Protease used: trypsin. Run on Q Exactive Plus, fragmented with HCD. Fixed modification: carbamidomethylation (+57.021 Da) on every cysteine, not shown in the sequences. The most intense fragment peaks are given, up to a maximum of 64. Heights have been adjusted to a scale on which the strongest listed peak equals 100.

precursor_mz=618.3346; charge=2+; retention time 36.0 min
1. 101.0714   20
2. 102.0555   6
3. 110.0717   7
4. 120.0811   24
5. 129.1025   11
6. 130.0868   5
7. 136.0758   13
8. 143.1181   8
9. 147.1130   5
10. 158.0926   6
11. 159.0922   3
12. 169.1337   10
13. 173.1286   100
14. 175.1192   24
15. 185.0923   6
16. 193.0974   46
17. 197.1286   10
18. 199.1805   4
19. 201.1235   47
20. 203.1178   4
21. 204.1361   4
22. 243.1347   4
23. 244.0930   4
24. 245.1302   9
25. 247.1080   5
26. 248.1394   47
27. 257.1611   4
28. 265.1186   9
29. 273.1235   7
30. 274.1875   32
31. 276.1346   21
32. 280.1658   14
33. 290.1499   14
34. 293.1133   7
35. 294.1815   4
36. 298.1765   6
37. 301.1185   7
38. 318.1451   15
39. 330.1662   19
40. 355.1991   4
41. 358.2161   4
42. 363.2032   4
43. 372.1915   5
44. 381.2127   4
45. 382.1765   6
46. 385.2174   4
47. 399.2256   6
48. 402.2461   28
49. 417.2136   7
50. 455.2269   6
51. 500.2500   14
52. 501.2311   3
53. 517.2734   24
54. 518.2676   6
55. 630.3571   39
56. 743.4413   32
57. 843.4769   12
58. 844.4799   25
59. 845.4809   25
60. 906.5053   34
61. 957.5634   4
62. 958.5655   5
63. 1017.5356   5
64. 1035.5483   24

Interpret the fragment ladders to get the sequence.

The precursor ion (m/z 618.3346, charge 2+) has a neutral mass of 1234.655 Da.

Reading the y ions from the C-terminus, with water plus a proton (19.018) as the start:
y1 175.1192: +156.1014 = R
y2 274.1875: +99.0683 = V
y3 402.2461: +128.0586 = Q
y4 517.2734: +115.0273 = D
y5 630.3571: +113.0837 = L/I
y6 743.4413: +113.0842 = L/I
y7 906.5053: +163.0640 = Y
y8 1035.5483: +129.0430 = E
MH+ exceeds the last y ion by 200.11, corresponding to a gap that fits L/I + S, or T + V (order open)

Reading from the N-terminal end, the b series starts at a proton (1.007):
b2 201.1235: +200.1162 = a gap that fits L/I + S, or T + V (order open)
b3 330.1662: +129.0427 = E

Partial sequence: <200.1162>EYLLDQVR. Read L as L or I.

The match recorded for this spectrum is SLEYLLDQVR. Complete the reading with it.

200.1162: SL, 200.116 by calculation
Calculated mass 1234.656 Da; observed 1234.655 Da.

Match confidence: confident
Assignments:
* 101.07 = imm. Q
* 102.06 = imm. E
* 136.08 = imm. Y
* 158.09 = y1-NH3
* 173.13 = a2
* 175.12 = y1
* 201.12 = b2
* 243.13 = LE internal
* 244.09 = DQ internal
* 257.16 = y2-NH3
* 265.12 = EY-CO internal
* 274.19 = y2
* 293.11 = EY internal
* 330.17 = b3
* 385.22 = y3-NH3
* 402.25 = y3
* 500.25 = y4-NH3
* 517.27 = y4
* 630.36 = y5
* 743.44 = y6
* 906.51 = y7
* 1017.54 = y8-H2O
* 1035.55 = y8